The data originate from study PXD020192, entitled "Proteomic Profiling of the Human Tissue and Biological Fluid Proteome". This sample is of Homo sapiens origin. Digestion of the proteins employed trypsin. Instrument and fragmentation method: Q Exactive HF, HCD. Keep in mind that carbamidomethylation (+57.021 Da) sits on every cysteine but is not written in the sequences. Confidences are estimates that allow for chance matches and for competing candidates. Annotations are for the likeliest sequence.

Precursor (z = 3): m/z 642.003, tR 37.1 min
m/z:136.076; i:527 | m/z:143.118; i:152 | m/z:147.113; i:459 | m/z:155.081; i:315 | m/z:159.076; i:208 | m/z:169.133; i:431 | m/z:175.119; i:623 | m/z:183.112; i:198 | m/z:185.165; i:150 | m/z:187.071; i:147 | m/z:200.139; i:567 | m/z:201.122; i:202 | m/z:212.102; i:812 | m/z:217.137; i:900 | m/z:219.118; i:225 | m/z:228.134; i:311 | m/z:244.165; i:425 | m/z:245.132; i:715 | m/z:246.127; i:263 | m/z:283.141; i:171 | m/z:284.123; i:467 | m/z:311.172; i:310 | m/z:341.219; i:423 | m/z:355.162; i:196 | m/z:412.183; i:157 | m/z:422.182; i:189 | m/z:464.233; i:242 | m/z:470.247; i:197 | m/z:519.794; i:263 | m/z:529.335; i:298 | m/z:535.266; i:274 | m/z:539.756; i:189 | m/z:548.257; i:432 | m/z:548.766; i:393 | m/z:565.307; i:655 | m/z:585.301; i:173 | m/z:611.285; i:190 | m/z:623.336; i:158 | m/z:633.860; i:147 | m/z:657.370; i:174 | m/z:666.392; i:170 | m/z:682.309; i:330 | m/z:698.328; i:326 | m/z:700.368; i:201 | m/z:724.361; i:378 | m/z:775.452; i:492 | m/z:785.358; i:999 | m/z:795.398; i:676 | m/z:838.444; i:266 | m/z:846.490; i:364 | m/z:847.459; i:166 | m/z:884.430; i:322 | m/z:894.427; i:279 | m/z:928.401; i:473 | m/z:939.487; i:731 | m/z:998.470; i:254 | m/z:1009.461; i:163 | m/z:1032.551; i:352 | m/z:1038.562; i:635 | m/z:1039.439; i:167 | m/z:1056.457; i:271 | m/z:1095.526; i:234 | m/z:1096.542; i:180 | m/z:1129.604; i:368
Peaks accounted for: 795.398 = b9, 565.307 = y11 2+, 775.452 = y7, 147.113 = y1, 724.361 = b8, 1129.604 = y11, 846.490 = y8, 1032.551 = y10, 700.368 = y15 2+
Candidates, best first: {"LPGQEGAAAPGEAGAVCLKK": 0.90}
Molecular formula: C82H138N24O27S
Calculated monoisotopic mass: 1922.9884 Da
Protein's organism: Homo sapiens
Neutral mass: 1922.987 Da